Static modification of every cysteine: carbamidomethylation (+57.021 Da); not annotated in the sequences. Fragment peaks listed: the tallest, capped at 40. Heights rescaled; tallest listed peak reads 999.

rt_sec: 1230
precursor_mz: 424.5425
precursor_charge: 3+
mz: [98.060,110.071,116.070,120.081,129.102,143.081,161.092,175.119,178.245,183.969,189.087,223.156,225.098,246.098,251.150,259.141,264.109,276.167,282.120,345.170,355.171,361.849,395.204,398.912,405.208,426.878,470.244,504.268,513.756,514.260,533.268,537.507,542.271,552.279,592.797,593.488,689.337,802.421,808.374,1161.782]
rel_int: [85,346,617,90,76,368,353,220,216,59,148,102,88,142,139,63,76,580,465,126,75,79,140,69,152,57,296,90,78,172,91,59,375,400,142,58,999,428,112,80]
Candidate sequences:
- STGSHLHFETR: 0.99
Modified residues: none
Elemental formula: C54H82N18O18
Explained intensity: 72%
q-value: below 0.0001
Interpreted peaks: 175.119: y1, 276.167: y2, 405.208: y3, 552.279: y4, 689.337: y5, 345.170: y5^2+, 802.421: y6, 470.244: y7^2+, 513.756: y8^2+, 542.271: y9^2+, 361.849: y9^3+, 592.797: y10^2+, 189.087: b2, 259.141: y2-NH3, 533.268: y9-H2O^2+, 161.092: a2, 223.156: internal HL-CO, 225.098: internal SH, 251.150: internal HL, 264.109: internal GSH-H2O, 282.120: internal GSH, 395.204: internal GSHL, 110.071: H immonium, 120.081: F immonium

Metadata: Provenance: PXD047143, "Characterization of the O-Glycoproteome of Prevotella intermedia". Sample organism: Prevotella intermedia ATCC 25611 = DSM 20706. Sample details: strain: ATCC 25611. Proteins were proteolysed with trypsin. What were the spectra measured on? Orbitrap Fusion Lumos.